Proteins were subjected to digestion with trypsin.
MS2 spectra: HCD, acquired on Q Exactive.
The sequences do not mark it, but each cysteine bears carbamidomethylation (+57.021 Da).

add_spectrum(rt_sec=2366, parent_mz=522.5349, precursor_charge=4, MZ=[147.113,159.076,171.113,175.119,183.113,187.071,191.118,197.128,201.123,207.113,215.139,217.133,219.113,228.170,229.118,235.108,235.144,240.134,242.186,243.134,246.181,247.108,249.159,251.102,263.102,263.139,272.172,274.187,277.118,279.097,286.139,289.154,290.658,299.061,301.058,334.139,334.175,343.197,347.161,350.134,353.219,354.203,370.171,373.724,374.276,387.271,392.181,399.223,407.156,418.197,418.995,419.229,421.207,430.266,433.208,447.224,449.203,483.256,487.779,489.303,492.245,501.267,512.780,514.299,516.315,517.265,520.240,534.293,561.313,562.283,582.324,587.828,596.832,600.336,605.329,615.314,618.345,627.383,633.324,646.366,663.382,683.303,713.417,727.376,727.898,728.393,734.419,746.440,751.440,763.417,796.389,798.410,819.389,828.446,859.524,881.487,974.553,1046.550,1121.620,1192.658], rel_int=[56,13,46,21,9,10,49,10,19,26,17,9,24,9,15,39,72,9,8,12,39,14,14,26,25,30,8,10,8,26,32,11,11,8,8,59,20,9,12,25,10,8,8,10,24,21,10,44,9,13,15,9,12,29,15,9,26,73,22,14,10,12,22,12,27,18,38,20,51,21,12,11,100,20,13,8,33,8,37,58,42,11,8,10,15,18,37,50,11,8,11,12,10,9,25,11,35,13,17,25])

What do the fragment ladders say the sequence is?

The 4+ precursor at m/z 522.5349 corresponds to a neutral mass of 2086.110 Da.

Series: y; read from: C-terminus; start: water plus a proton (19.018):
y1 147.113: +128.095 = K
y2 246.181: +99.068 = V
y3 374.276: +128.095 = K
y4 489.303: +115.027 = D
y5 618.345: +129.042 = E
y6 746.440: +128.095 = K
y7 859.524: +113.084 = L/I
y8 974.553: +115.029 = D
y9 1121.620: +147.067 = F
y10 1192.658: +71.038 = A
From the last y ion to the whole peptide (MH+): 894.46 = an unassigned stretch

b-ion ladder, read starting at the N-terminus, from a single proton (1.007):
b2 171.113: +170.106 = tentatively A + V, or G + L/I, order unknown
b4 399.223: +228.110 = tentatively D + L/I, or E + V, or M + P, order unknown
b5 562.283: +163.060 = Y
b6 633.324: +71.041 = A
b7 796.389: +163.065 = Y

Joining the ladders at b 796.389 and y 1192.658: 99.08 = V

Combined: [gap 170.106][gap 228.110]YAYVAFDLKEDKVK. These steps give only the mass of each gap. L = Leu or Ile.

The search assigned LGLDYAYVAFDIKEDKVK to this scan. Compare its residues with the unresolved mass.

170.106: LG, 170.106 by calculation
228.110: LD, 228.111 by calculation
Total: 2086.099 Da calculated, 2086.110 Da from the precursor.

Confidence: 99%
Annotated peaks:
m/z 147.113: y1
m/z 246.181: y2
m/z 374.276: y3
m/z 489.303: y4
m/z 618.345: y5
m/z 746.440: y6
m/z 373.724: y6(2+)
m/z 859.524: y7
m/z 430.266: y7(2+)
m/z 974.553: y8
m/z 487.779: y8(2+)
m/z 1121.620: y9
m/z 561.313: y9(2+)
m/z 1192.658: y10
m/z 596.832: y10(2+)
m/z 646.366: y11(2+)
m/z 727.898: y12(2+)
m/z 763.417: y13(2+)
m/z 171.113: b2
m/z 399.223: b4
m/z 562.283: b5
m/z 633.324: b6
m/z 796.389: b7
m/z 228.170: y2-H2O
m/z 600.336: y5-H2O
m/z 587.828: y10-H2O(2+)
m/z 615.314: b6-H2O
m/z 534.293: a5
m/z 605.329: a6
m/z 286.139: internal GLD
m/z 334.139: internal AFD
m/z 334.175: internal AYV
m/z 343.197: internal DKV
m/z 350.134: internal DYA
m/z 392.181: internal LDY
m/z 433.208: internal VAFD
m/z 447.224: internal AFDI
m/z 449.203: internal GLDY
m/z 501.267: internal KEDK
m/z 728.393: y12(2+) M+1